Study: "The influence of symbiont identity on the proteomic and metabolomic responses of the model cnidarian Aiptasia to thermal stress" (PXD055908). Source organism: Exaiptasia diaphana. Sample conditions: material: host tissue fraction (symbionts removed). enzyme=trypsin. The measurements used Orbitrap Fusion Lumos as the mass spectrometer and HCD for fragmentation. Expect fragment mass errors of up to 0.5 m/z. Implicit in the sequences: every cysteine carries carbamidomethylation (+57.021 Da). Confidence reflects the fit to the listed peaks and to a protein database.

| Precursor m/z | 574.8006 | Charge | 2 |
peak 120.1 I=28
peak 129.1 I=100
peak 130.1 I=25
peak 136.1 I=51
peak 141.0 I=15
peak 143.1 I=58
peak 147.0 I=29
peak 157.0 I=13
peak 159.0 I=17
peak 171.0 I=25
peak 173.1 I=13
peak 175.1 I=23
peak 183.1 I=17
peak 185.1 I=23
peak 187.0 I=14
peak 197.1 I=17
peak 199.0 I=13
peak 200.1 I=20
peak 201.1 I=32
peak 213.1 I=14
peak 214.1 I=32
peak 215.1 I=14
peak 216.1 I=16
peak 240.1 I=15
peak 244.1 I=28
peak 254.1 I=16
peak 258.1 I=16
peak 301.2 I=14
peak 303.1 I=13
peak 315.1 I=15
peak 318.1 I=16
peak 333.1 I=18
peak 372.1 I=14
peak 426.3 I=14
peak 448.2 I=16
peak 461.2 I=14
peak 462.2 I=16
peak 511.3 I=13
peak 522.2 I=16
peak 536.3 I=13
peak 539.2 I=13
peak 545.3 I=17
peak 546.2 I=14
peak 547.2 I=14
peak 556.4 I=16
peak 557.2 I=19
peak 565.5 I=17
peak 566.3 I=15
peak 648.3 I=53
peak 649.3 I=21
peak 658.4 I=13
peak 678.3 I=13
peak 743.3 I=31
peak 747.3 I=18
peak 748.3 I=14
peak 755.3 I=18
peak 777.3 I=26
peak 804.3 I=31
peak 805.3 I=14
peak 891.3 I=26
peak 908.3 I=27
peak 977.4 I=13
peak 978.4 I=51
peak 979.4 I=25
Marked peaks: 175.1 [y1], 333.1 [y3], 448.2 [y4], 648.3 [y6], 747.3 [y7], 804.3 [y8], 891.3 [y9], 978.4 [y10], 171.0 [b2], 258.1 [b3], 157.0 [y1-H2O], 240.1 [b3-H2O], 143.1 [a2], 649.3 [y6 isotope], 805.3 [y8 isotope], 979.4 [y10 isotope]
Candidate: GISSGVSLDSAR (secure, 99%)
PTMs: none
Theoretical neutral mass: 1147.5833 Da
Precursor error: +2.9 ppm
Matched intensity: 30%
Cleavages seen: 8 of 11
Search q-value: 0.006
From protein: 26S proteasome non-ATPase regulatory subunit 2 (A0A913XVU8)
Residues: 347-358
Protein's organism: Exaiptasia diaphana